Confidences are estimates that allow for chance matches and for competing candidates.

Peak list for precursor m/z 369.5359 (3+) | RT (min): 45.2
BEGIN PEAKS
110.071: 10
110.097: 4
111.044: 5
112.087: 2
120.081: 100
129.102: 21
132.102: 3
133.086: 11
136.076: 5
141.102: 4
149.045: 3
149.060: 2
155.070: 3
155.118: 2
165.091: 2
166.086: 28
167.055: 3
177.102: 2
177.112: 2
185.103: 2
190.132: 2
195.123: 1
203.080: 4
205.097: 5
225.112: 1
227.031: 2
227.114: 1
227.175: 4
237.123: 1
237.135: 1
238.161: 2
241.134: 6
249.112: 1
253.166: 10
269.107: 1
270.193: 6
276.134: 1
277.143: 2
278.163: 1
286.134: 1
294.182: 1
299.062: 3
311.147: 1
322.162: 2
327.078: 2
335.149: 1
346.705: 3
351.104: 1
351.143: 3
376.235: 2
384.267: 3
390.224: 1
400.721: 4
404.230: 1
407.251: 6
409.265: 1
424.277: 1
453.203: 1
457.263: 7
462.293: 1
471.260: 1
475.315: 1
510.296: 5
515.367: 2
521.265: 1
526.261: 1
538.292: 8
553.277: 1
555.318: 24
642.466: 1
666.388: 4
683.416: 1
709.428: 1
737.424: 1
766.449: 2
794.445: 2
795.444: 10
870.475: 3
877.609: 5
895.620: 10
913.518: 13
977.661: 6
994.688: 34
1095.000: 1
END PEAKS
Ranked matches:
1) IRHMKFGAF (confidence 99%)
Molecular formula: C52H79N15O10S
Calculated monoisotopic mass: 1105.5855 Da
Precursor mass error: +0.3 ppm
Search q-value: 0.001
Protein match: Chromobox protein homolog 6 (CBX6, O95503)
Protein positions: 224-232
Protein's organism: Homo sapiens
Annotation: y1 166.086 | y2 237.123 | b2 270.193 | b3 407.251 | b4 538.292 | b5 666.388 | b7 870.475 | b8^2+ 471.260 | y3-H2O 276.134 | b2-NH3 253.166 | b3-NH3 390.224 | b3-H2O^2+ 195.123 | b4-NH3 521.265 | b6-H2O 795.444 | a4 510.296 | internal FG-CO 177.102 | internal FG 205.097 | internal HM 269.107 | internal KFGA 404.230 | imm(H) 110.071 | imm(R-NH3) 112.087 | imm(F) 120.081

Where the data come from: Sample source (organism): Homo sapiens. Experimental condition: material: lung tumor tissue; clinical group: non-small cell lung carcinoma; extract: MHC class I immunoprecipitation (W6/32), eluted peptides. Sample preparation did not include digestion with a protease. Spectra were acquired on orbitrap.